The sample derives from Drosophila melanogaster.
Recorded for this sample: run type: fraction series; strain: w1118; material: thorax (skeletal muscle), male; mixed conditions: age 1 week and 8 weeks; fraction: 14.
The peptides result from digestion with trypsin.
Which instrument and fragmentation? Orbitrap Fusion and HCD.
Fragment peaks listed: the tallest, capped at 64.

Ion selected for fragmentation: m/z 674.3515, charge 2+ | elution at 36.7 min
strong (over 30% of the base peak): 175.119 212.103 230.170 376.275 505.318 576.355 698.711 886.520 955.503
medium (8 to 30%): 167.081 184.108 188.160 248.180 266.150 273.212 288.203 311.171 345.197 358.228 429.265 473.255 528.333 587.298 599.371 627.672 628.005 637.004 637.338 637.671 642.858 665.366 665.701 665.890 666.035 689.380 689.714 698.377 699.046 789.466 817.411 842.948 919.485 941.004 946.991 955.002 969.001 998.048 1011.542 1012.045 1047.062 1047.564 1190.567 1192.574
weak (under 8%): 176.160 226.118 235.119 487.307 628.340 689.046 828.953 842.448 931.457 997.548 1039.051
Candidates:
1. (tmt)-EESLENEIR (likely, 70%)
Peak identities: cleaved tag = 230.17, y1 = 175.12, y2 = 288.20, y4(2+) = 266.15, b5 = 817.41, b6 = 931.46